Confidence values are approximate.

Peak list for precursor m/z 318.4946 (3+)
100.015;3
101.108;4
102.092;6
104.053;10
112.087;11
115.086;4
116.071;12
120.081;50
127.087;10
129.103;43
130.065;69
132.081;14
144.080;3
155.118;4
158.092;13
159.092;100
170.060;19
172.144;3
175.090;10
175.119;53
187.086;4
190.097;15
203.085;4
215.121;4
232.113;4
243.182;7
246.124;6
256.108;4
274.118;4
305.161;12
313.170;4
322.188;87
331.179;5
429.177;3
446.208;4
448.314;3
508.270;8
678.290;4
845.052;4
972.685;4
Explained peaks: 175.119 is y1; 322.188 is y2; 508.270 is y3; 331.179 is b3; 446.208 is b4; 158.092 is y1-NH3; 305.161 is y2-NH3; 246.124 is y3-NH3(2+); 313.170 is b3-H2O; 429.177 is b4-NH3; 101.108 is a1; 172.144 is a2; 175.090 is internal-AM-CO; 203.085 is internal-AM; 104.053 is imm M; 112.087 is imm R-NH3; 120.081 is imm F; 159.092 is imm W
Sequence: KAMDWFR (prob. 0.99)
PTMs: none; Molecular formula: C44H64N12O10S; Theoretical neutral mass: 952.4589 Da; Share of listed intensity explained: 61%; Protein: Serine/threonine protein kinase (HMPREF9195_01334, A0AA87NMB4); Location: 216-222; Observed mass: 952.462 Da

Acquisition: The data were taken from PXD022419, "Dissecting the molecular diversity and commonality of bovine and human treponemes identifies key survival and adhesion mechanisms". Sample conditions: organism: Treponema pedis; material: cell pellet. Proteins were digested with trypsin. Run on Q Exactive.